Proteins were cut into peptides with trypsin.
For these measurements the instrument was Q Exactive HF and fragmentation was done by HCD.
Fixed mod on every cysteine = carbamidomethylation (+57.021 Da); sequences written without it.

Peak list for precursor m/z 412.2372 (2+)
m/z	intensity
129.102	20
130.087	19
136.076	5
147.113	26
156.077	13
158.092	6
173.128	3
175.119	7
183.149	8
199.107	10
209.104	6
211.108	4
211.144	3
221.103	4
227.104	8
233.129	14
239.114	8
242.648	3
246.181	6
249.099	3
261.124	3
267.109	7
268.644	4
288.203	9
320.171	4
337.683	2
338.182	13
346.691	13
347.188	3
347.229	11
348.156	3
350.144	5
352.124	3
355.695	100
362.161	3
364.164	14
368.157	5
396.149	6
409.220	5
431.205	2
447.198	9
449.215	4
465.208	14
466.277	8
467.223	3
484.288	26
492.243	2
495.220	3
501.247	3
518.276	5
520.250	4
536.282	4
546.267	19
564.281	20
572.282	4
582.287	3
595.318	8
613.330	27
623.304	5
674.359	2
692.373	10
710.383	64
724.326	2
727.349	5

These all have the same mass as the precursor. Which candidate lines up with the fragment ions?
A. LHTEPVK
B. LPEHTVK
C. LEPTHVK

Best fit: B
Matched b and y ions stand at 4 for A, 9 for B and 6 for C.

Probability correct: 99%
Fragment ions: y1 at 147.113; y2 at 246.181; y3 at 347.229; y4 at 484.288; y4^2+ at 242.648; y5 at 613.330; y6 at 710.383; y6^2+ at 355.695; b2 at 211.144; y1-18 at 129.102; y1-17 at 130.087; y4-18 at 466.277; y5-18 at 595.318; y6-18 at 692.373; y6-18^2+ at 346.691; a2 at 183.149; internal-PE-28 at 199.107; internal-HT-18 at 221.103; internal-PE at 227.104; internal-HT at 239.114; internal-EH-18 at 249.099; internal-EH at 267.109; internal-HTV-18 at 320.171; internal-HTV at 338.182; internal-EHT-18 at 350.144; internal-PEH at 364.164; internal-EHT at 368.157; internal-PEHT at 465.208; internal-EHTV at 467.223; internal-PEHTV at 564.281